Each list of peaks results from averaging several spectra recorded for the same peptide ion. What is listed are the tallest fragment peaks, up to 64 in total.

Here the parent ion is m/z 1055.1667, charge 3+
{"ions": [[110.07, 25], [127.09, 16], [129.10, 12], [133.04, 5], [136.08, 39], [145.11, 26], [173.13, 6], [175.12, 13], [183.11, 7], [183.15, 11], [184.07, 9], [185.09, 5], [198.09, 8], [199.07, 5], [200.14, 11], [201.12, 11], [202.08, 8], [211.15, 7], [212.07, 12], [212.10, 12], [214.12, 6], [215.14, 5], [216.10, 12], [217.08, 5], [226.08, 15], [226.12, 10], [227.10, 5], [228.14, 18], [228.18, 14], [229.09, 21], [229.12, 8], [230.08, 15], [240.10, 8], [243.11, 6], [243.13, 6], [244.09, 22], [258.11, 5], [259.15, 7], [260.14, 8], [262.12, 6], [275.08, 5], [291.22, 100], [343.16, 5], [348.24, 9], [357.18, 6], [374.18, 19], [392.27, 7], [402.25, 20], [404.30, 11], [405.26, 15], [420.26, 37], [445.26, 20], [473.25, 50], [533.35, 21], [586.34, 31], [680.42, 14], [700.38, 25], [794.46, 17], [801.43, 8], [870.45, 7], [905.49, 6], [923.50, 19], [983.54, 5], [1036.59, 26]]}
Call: [iTRAQ4plex]-DNVLNTS[Phospho]LSSNNEQNC[Carbamidomethyl]IIENFIEK[iTRAQ4plex] [0.65] / [iTRAQ4plex]-DNVLNTSLS[Phospho]SNNEQNC[Carbamidomethyl]IIENFIEK[iTRAQ4plex] [0.15] / [iTRAQ4plex]-DNVLNTSLSS[Phospho]NNEQNC[Carbamidomethyl]IIENFIEK[iTRAQ4plex] [0.15]
Labelled peaks for the leading candidate: 291.22 is y1; 473.25 is b3; 420.26 is y2; 586.34 is b4; 145.11 is tag ion; 1036.59 is y7; 700.38 is b5; 244.09 is int(NE); 533.35 is y3; 229.09 is int(NN); 402.25 is y2-H2O; 445.26 is a3; 923.50 is y6; 374.18 is b2; 228.14 is int(LN); 794.46 is y5; 226.08 is int(NE-H2O); 680.42 is y4; 216.10 is int(NT); 201.12 is int(LS); 200.14 is int(LN-CO); 184.07 is int(SN-H2O); 240.10 is int(EQ-H2O); 202.08 is int(SN); 198.09 is int(NT-H2O); 801.43 is b6; 260.14 is b1; 183.11 is int(LS-H2O); 870.45 is b7-H3PO4; 243.13 is int(IE); 214.12 is int(NV); 243.11 is int(QN); 905.49 is y6-H2O; 262.12 is int(NF); 173.13 is int(LS-CO); 357.18 is int(IEN); 983.54 is b8-H3PO4; 215.14 is int(IE-CO); 133.04 is C(cam) immonium; 258.11 is int(EQ); 275.08 is int(NC[Carbamidomethyl])

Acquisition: Source organism: Plasmodium falciparum. Ion dissociation was performed by HCD.